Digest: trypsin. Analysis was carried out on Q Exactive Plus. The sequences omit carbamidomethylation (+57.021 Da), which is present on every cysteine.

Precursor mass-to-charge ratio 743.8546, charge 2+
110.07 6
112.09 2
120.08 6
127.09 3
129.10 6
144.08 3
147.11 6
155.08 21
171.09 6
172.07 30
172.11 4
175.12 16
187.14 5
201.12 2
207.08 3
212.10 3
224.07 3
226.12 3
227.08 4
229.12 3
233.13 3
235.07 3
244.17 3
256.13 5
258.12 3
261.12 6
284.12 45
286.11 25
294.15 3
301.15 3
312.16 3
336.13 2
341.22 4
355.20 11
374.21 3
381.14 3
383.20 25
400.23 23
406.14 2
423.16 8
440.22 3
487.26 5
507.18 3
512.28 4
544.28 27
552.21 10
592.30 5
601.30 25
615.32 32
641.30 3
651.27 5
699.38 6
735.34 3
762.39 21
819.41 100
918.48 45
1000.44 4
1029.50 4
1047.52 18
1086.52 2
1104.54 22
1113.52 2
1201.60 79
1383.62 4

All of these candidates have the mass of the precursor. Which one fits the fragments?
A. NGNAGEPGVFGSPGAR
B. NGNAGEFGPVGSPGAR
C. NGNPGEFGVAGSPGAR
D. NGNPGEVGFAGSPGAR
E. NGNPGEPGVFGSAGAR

D: NGNPGEVGFAGSPGAR.

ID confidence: 99%
Ions assigned: 112.09 imm. R-NH3, 120.08 imm. F, 127.09 int PG-CO, 144.08 a2+, 155.08 int PG, 172.07 b2+, 175.12 y1+, 201.12 int EV-CO, 212.10 int NP, 226.12 int PGA, 229.12 int EV, 258.12 a3+, 284.12 int PGE, 286.11 b3+, 400.23 y4+, 423.16 b5-NH3+, 487.26 y5+, 544.28 y6+, 552.21 b6-NH3+, 592.30 y13-H2O++, 601.30 y13++, 615.32 y7+, 651.27 b7-NH3+, 735.34 precursor-NH3++, 762.39 y8+, 819.41 y9+, 918.48 y10+, 1000.44 b11+, 1029.50 y11-H2O+, 1047.52 y11+, 1086.52 y12-H2O+, 1104.54 y12+, 1201.60 y13+